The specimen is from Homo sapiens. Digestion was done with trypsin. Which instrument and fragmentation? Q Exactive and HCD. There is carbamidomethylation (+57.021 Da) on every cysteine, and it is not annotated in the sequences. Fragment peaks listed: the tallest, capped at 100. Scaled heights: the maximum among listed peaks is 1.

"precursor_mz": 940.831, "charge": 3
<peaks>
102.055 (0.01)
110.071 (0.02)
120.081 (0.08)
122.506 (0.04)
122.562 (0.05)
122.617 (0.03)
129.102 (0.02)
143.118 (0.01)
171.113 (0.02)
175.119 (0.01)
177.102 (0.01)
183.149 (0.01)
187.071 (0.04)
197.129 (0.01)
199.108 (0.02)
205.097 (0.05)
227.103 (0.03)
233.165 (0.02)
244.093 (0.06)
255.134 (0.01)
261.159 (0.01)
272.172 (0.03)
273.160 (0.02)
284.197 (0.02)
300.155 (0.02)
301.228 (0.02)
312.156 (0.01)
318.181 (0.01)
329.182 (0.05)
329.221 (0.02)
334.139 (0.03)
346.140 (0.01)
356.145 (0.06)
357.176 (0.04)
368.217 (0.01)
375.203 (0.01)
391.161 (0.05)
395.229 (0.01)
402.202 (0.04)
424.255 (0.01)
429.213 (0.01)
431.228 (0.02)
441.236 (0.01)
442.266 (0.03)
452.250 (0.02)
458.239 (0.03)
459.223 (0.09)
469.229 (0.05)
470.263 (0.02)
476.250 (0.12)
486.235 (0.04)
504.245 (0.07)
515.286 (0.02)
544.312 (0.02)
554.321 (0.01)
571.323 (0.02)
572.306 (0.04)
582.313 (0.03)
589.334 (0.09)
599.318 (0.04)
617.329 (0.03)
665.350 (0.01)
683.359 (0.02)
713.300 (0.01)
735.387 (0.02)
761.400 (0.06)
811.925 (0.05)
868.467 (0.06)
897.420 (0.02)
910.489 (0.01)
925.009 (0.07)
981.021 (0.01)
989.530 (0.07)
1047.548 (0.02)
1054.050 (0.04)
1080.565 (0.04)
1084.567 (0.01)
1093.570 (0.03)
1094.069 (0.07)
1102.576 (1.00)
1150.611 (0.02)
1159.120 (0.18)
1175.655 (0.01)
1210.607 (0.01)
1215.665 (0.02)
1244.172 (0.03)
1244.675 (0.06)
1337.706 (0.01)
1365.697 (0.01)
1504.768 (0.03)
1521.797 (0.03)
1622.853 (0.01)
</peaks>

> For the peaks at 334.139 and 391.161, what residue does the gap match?
It works out to 57.022, which fits glycine (G) (residue mass 57.021).

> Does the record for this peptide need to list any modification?
No modifications to list.

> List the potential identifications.
FGEGLLPEEILTPTLYHGYYVRPR (firm)

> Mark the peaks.
E immonium = 102.055 | H immonium = 110.071 | F immonium = 120.081 | internal GL-CO = 143.118 | internal GL = 171.113 | y1 = 175.119 | a2 = 177.102 | internal GE = 187.071 | internal TP = 199.108 | b2 = 205.097 | internal PE = 227.103 | internal GEG = 244.093 | y2 = 272.172 | internal GLL = 284.197 | internal EGL = 300.155 | b3 = 334.139 | internal PEE = 356.145 | internal GEGL = 357.176 | b4 = 391.161 | internal LPEE = 469.229 | a5 = 476.250 | b5-H2O = 486.235 | b5 = 504.245 | internal PEEIL = 582.313 | a6 = 589.334 | b6-H2O = 599.318 | b6 = 617.329 | internal PEEILT = 683.359 | y12++ = 761.400 | y13++ = 811.925 | y14++ = 868.467 | y7 = 910.489 | y15++ = 925.009 | y16-NH3++ = 981.021 | y16++ = 989.530 | y8 = 1047.548 | y17++ = 1054.050 | y18-H2O++ = 1093.570 | y18-NH3++ = 1094.069 | y18++ = 1102.576 | y19-NH3++ = 1150.611 | y19++ = 1159.120 | y9 = 1210.607 | y20++ = 1215.665 | y21++ = 1244.172 | y21++ isotope = 1244.675 | y12-NH3 = 1504.768 | y12 = 1521.797 | y13 = 1622.853